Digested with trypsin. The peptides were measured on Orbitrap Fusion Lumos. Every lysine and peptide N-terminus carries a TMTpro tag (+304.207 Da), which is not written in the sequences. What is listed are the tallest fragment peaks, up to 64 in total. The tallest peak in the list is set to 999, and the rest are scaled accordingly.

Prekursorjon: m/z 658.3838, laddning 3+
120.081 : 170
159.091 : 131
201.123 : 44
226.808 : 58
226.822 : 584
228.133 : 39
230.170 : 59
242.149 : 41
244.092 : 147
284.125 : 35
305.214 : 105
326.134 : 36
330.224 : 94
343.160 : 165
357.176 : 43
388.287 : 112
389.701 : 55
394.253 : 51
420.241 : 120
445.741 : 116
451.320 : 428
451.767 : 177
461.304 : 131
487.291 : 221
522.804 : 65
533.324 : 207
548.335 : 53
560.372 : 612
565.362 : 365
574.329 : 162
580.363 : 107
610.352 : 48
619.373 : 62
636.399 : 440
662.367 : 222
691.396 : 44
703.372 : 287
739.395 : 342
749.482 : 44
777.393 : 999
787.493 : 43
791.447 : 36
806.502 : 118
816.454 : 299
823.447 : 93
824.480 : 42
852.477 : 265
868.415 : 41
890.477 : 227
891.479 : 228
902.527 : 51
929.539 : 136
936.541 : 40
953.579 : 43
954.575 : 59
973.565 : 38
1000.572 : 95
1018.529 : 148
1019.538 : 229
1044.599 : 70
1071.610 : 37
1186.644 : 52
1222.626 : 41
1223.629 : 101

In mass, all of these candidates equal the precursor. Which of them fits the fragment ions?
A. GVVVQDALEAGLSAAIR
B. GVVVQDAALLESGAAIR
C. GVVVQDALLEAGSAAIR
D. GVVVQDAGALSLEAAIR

GVVVQDAALLESGAAIR (B). Per candidate, the matched b and y ions number 8 for A, 14 for B, 9 for C and 8 for D.

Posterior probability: 0.99
Ions assigned: {"487.291": "y5", "574.329": "y6", "703.372": "y7", "816.454": "y8", "929.539": "y9", "1000.572": "y10", "1071.610": "y11", "1186.644": "y12", "461.304": "b2", "560.372": "b3", "787.493": "b5", "902.527": "b6", "973.565": "b7", "1044.599": "b8", "343.160": "internal VQD", "305.214": "whole tag"}
Looks chimeric with: AYAEIWLDQEK (3+), giving y1 451.320, y2 580.363, b3 610.352, b4 739.395, y4 823.447, b5 852.477